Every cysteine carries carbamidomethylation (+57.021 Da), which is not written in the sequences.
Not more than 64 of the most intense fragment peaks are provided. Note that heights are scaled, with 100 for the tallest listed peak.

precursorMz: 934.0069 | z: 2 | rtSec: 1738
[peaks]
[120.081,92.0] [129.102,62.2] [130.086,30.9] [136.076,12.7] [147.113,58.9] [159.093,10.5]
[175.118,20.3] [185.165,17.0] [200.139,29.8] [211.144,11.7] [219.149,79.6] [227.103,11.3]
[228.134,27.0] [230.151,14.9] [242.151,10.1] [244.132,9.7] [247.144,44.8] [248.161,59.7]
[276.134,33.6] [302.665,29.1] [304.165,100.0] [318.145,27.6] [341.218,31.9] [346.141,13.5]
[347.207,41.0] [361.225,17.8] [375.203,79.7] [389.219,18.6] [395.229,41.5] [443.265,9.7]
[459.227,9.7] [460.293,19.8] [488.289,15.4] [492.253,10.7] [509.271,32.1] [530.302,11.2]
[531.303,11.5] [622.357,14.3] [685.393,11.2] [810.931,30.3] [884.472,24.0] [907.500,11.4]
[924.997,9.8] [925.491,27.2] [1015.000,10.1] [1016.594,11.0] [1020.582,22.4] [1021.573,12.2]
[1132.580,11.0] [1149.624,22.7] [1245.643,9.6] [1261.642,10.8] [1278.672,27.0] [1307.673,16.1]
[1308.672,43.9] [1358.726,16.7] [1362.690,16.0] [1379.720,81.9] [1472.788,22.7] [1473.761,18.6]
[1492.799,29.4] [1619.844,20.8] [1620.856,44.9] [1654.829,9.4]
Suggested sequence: VFGAITEELRELNFTK
ID confidence: 99%
Modifications: none; Calculated monoisotopic mass: 1865.9887 Da; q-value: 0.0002; Protein: Large ribosomal subunit protein uL14c (rpl14, B3TN86); Precursor neutral mass: 1865.999 Da
Explained peaks: 147.11 [y1]; 248.16 [y2]; 395.23 [y3]; 509.27 [y4]; 622.36 [y5]; 907.50 [y7]; 1020.58 [y8]; 1149.62 [y9]; 1278.67 [y10]; 1379.72 [y11]; 1492.80 [y12]; 1620.86 [y14]; 810.93 [y14^2]; 884.47 [y15^2]; 247.14 [b2]; 304.17 [b3]; 375.20 [b4]; 488.29 [b5]; 1245.64 [b11]; 1358.73 [b12]; 1472.79 [b13]; 1619.84 [b14]; 129.10 [y1-18]; 130.09 [y1-17]; 230.15 [y2-18]; 1261.64 [y10-17]; 1362.69 [y11-17]; 219.15 [a2]; 347.21 [a4]; 460.29 [a5]; 925.00 [precursor-18^2]; 925.49 [precursor-17^2]; 200.14 [internal-LN-28]; 228.13 [internal-LN]; 242.15 [internal-GAI]; 276.13 [internal-FGA]; 389.22 [internal-FGAI]; 120.08 [imm F]

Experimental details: The sample is from Brachypodium distachyon. The proteins had been digested by trypsin. Fragmentation was carried out by HCD, with Q Exactive HF as the instrument.